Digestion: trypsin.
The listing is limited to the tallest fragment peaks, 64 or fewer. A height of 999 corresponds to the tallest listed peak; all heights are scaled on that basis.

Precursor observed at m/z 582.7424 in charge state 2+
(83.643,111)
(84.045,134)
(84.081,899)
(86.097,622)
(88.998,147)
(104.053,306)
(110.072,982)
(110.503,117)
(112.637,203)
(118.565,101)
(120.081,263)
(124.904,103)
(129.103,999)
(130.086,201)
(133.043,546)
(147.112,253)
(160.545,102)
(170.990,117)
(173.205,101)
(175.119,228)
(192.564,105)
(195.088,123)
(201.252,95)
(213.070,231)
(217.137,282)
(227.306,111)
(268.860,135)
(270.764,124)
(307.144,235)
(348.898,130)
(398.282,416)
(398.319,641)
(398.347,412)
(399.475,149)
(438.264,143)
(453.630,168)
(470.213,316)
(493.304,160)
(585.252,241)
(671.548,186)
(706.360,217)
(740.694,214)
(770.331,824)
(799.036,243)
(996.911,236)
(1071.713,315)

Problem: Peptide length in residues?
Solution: Peptide length = 9 residues.

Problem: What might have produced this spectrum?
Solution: C[Carbamidomethyl]PHGQFMC[Carbamidomethyl]K
Estimated probability: 98%

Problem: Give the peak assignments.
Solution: 147.112 is y_1+ | 307.144 is y_2+ | 585.252 is y_4+ | 770.331 is y_6+ | 129.103 is y_1-H2O+ | 130.086 is y_1-NH3+ | 133.043 is a_1+ | 470.213 is int(HGQF) | 84.045 is imm(Q-NH3) | 84.081 is imm(K-NH3) | 104.053 is imm(M) | 110.072 is imm(H) | 120.081 is imm(F)

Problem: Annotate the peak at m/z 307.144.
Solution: The peak at m/z 307.144 is assigned to y_2+, which represents the last 2 residues (CK), charge 1+.

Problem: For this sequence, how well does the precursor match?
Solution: The error is +2.4 ppm, given a calculated m/z of 582.7410.